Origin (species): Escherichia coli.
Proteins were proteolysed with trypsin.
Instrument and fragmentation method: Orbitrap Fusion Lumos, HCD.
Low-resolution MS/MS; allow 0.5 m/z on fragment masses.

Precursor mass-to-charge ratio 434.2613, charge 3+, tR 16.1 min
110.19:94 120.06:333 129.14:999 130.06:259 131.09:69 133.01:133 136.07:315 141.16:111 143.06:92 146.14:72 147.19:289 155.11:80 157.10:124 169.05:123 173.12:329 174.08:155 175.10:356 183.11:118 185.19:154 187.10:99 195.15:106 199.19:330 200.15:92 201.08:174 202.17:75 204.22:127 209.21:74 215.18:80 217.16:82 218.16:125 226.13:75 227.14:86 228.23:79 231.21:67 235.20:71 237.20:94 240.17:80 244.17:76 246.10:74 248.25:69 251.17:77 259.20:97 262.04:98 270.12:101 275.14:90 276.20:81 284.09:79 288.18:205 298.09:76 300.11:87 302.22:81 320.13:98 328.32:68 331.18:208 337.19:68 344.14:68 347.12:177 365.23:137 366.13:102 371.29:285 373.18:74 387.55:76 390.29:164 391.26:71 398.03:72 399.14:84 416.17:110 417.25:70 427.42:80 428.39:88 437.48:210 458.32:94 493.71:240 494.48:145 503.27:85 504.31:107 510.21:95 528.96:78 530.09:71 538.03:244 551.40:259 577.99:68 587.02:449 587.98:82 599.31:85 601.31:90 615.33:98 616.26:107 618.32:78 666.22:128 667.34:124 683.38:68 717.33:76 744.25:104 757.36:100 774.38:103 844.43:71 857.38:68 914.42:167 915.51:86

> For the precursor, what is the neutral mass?
First m/z − 1.00728, then × 3: 1299.762 Da.

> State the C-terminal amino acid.
Arginine (R).

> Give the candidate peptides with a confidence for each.
  KADIVGVSSLRR 99%

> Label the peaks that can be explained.
175.10 y1, 183.11 b2-NH3, 298.09 b3-NH3, 331.18 y2, 437.48 y8 2+, 493.71 y9 2+, 551.40 y10 2+, 587.02 y11 2+, 618.32 y5, 683.38 b7, 717.33 y6, 774.38 y7, 857.38 b9

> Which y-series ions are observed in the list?
y1, y2, y5, y6, y7, y8, y9, y10 and y11.

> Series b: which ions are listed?
b7 and b9.

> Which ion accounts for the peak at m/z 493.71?
The ion y9 2+ gives the peak at m/z 493.71; it corresponds to the last 9 residues (IVGVSSLRR), charge 2+.